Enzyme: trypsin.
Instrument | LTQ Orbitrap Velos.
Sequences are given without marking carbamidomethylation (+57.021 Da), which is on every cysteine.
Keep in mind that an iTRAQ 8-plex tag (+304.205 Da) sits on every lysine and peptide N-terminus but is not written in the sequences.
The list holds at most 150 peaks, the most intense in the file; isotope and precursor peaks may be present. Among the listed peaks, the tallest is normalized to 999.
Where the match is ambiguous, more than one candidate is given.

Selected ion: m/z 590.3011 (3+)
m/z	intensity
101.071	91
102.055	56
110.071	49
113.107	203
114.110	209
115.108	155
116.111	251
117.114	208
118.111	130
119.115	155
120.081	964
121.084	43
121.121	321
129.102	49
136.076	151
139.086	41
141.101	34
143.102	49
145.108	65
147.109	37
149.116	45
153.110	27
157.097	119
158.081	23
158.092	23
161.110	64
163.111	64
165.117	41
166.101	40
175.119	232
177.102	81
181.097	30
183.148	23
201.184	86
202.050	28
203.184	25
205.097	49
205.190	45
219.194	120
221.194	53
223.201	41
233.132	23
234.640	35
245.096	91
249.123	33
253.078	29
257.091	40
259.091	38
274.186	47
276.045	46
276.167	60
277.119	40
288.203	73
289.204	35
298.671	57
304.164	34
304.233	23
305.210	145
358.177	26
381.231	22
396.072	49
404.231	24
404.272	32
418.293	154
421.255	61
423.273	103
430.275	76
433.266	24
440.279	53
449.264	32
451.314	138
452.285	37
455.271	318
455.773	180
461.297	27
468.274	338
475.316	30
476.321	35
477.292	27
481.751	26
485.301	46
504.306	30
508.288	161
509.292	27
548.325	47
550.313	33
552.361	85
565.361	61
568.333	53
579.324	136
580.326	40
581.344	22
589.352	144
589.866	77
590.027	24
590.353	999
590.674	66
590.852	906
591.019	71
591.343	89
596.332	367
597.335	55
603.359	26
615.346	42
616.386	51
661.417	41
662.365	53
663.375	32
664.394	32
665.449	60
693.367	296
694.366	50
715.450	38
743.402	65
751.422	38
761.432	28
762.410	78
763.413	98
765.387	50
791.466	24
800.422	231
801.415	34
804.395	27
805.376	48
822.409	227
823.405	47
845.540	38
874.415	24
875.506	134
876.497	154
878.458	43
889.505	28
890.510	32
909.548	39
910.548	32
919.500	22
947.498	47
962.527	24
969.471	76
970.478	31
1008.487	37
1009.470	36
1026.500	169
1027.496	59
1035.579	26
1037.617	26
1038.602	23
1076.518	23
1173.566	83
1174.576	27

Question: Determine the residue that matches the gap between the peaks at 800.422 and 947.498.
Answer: Gap: 147.076 | Match: phenylalanine (F) | Residue mass: 147.068

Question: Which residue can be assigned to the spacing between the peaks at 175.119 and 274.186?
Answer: The spacing comes out at 99.067. That corresponds to valine (V), residue mass 99.068.

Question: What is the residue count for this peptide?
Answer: Its length is 12 residues.

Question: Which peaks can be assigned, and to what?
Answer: {"175.119": "y1", "274.186": "y2", "421.255": "y3", "508.288": "y4", "579.324": "y5", "693.367": "y6", "822.409": "y7", "969.471": "y8", "1026.500": "y9", "1173.566": "y10", "468.274": "b1", "596.332": "b2", "743.402": "b3", "800.422": "b4", "947.498": "b5", "158.092": "y1-NH3", "404.231": "y3-NH3", "804.395": "y7-H2O", "805.376": "y7-NH3", "1008.487": "y9-H2O", "1009.470": "y9-NH3", "440.279": "a1", "568.333": "a2", "919.500": "a5", "101.071": "imm. Q", "102.055": "imm. E", "136.076": "imm. Y", "305.210": "cleaved tag", "113.107": "tag reporter", "114.110": "tag reporter", "115.108": "tag reporter", "116.111": "tag reporter", "117.114": "tag reporter", "118.111": "tag reporter", "119.115": "tag reporter", "121.121": "tag reporter", "509.292": "y4 13C", "580.326": "y5 13C", "597.335": "b2 13C", "694.366": "y6 13C", "823.405": "y7 13C", "970.478": "y8 13C", "1027.496": "y9 13C", "1174.576": "y10 13C"}

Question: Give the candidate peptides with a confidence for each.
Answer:
  YQFGFENASFVR [99%]

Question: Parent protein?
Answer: PX domain-containing protein (PTTT1_LOCUS30110, A0A8J9TFF4), residues 319 to 330.